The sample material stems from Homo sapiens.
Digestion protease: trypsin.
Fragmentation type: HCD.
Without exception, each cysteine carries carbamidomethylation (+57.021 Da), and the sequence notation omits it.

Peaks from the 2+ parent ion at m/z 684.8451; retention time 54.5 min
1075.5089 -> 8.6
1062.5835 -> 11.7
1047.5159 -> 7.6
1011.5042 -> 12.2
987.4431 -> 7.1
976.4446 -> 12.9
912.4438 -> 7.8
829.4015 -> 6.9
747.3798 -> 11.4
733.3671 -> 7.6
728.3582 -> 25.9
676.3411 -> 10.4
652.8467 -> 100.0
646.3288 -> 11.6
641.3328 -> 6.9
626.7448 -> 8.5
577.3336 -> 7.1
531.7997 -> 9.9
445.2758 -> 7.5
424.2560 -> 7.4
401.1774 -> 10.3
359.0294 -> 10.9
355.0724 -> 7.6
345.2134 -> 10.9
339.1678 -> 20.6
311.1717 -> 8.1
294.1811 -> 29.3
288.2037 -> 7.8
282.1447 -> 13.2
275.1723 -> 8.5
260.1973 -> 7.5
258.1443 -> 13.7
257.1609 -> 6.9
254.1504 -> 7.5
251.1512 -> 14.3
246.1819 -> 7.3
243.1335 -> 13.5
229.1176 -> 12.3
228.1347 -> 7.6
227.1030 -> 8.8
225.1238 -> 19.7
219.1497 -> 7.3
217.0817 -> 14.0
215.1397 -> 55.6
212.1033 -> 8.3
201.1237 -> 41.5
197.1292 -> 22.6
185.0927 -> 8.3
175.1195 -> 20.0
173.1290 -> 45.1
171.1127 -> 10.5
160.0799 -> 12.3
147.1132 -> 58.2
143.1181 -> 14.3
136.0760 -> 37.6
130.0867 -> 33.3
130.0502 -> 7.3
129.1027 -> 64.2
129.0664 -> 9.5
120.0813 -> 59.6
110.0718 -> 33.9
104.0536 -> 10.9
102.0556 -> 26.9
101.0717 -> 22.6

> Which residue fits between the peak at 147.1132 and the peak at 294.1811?
The observed gap, 147.0679, agrees with the residue mass of phenylalanine (F), 147.0684.

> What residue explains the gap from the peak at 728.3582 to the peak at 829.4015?
Difference 101.0433, in line with threonine (T) (residue mass 101.0477).

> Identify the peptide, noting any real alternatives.
REDIVDTM[Oxidation]VFK
Chance of being right: 99%

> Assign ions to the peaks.
- immonium E, 102.0556
- immonium M, 104.0536
- immonium F, 120.0813
- y1-H2O+, 129.1027
- y1-NH3+, 130.0867
- y1+, 147.1132
- y2+, 294.1811
- b3+, 401.1774
- y5-CH4SO+, 577.3336
- y5+, 641.3328
- p-CH4SO++, 652.8467
- b6+, 728.3582
- b7+, 829.4015
- b8-CH4SO+, 912.4438
- b8+, 976.4446
- b9-CH4SO+, 1011.5042
- a9+, 1047.5159
- b9+, 1075.5089

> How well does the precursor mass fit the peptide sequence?
The calculated m/z equals 684.8450; accordingly, the error equals +0.1 ppm.

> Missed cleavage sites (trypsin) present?
1 missed, following R1.

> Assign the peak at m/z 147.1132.
The m/z 147.1132 peak is y1+, meaning the last residue (K), charge 1+.